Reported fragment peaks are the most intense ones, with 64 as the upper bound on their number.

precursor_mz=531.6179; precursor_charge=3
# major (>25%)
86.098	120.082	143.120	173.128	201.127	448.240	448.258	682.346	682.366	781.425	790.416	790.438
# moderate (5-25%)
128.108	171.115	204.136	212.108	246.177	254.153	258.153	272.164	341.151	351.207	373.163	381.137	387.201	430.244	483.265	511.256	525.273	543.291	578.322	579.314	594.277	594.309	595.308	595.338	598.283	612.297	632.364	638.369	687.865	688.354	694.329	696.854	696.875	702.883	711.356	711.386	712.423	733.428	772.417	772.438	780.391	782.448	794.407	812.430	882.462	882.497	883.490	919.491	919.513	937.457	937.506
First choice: VTPNEGLTVSFPFGK [very high]
Elemental formula: C74H113N17O22
Explained intensity: 42%
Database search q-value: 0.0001
Source protein: Protein RRP5 homolog (PDCD11, Q14690)
Location: 1240-1254
Taxon: Homo sapiens
Ion assignments: 86.098 -> imm(L/I); 120.082 -> imm(F); 173.128 -> a2+; 201.127 -> b2+; 204.136 -> y2+; 351.207 -> y3+; 430.244 -> y4-H2O+; 448.258 -> y4+; 598.283 -> b6+; 612.297 -> PNEGLT internal; 682.346 -> y6+; 687.865 -> y13-H2O++; 688.354 -> y13-NH3++; 694.329 -> b7-NH3+; 696.854 -> y13++; 711.356 -> b7+; 781.425 -> y7+; 794.407 -> b8-H2O+; 812.430 -> b8+; 882.462 -> y8+

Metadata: The sample derives from Homo sapiens. Recorded for this sample: strain: 585A1 induced pluripotent stem cell line; material: cells. The proteins were cleaved with trypsin. These spectra were measured on TripleTOF 5600.